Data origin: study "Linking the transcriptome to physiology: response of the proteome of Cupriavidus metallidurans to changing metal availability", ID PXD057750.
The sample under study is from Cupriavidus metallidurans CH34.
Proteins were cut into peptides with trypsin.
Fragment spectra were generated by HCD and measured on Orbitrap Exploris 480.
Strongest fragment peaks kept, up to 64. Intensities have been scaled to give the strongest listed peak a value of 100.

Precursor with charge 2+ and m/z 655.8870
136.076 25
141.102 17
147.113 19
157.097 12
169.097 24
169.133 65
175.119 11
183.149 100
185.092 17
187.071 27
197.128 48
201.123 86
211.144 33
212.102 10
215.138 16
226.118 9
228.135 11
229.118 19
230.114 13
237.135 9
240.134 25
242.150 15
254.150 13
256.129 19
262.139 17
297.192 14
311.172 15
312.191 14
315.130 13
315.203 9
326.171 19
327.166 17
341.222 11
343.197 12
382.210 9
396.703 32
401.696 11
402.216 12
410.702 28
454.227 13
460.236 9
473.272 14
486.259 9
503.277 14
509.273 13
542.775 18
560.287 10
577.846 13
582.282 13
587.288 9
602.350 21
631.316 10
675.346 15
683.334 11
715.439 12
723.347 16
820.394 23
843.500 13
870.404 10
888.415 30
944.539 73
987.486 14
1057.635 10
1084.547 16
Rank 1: GVPITQIVQLDK, very high, 99%
Mods: none; Molecular formula: C59H103N15O18; Theoretical neutral mass: 1309.7606 Da; Precursor error: -0.8 ppm; Explained intensity: 17%; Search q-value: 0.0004; Cleavage: one end was not made by the enzyme
Annotated peaks: 944.539 -> y8; 602.350 -> y5; 147.113 -> y1; 262.139 -> y2; 503.277 -> y4; 577.846 -> y10²⁺; 254.150 -> b3; 843.500 -> y7; 157.097 -> b2; 715.439 -> y6; 486.259 -> y4-NH3